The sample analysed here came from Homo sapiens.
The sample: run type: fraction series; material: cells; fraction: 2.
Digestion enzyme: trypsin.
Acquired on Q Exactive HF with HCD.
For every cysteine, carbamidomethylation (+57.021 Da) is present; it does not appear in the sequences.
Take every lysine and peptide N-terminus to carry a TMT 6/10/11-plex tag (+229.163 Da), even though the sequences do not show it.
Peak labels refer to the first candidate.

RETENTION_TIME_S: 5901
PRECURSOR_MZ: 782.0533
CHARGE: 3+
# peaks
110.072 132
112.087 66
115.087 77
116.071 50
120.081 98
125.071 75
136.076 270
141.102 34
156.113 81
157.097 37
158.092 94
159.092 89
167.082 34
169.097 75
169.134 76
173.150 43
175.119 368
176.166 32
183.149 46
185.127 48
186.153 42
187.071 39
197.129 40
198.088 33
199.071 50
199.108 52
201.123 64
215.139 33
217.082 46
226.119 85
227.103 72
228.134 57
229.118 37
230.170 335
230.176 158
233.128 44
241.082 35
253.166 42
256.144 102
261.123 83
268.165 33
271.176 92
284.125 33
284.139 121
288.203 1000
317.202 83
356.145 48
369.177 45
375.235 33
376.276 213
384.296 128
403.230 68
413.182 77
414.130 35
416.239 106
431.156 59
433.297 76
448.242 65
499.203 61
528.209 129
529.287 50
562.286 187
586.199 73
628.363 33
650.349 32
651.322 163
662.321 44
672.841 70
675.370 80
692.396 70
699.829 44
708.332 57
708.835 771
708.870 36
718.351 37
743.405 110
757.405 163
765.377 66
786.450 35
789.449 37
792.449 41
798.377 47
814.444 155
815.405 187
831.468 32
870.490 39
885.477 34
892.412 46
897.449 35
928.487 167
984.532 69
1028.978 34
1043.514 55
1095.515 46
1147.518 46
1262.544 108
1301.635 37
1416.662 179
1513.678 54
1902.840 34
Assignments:
112.087	imm(R-NH3)
158.092	y(1)-NH3
159.092	imm(W)
175.119	y(1)
199.108	int. PE-CO
201.123	int. DI-CO
227.103	int. PE
228.134	int. NL
229.118	int. DI
230.170	cleaved tag
256.144	int. PW-CO
271.176	y(2)-NH3
284.139	int. PW
288.203	y(2)
317.202	b(1)
356.145	int. PEE
403.230	y(3)
413.182	int. PWE
416.239	b(5) 2+
431.156	int. WED
448.242	b(2)
528.209	int. PWED
529.287	b(7) 2+
562.286	b(3)
586.199	int. PEEDD
651.322	b(9) 2+
675.370	b(4)
699.829	b(10)-H2O 2+
708.835	b(10) 2+
718.351	y(5)
765.377	b(11) 2+
798.377	y(6)-NH3
814.444	b(5)-NH3
815.405	y(6)
831.468	b(5)
928.487	y(7)
1028.978	b(15) 2+
1043.514	y(8)
1301.635	b(9)
1416.662	b(10)
1513.678	y(12)
Putative peptide: SMNLRPEEDDIPWEDLR
Probability: 99%
PTMs: only the fixed ones | Formula: C98[13C]4H159N26[15N]O34S | Calculated monoisotopic mass: 2343.1368 Da | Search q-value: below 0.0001 | Protein: N-alpha-acetyltransferase 25, NatB auxiliary subunit (NAA25, Q14CX7) | Residues: 637-653 | Species: Homo sapiens | Precursor neutral mass: 2343.138 Da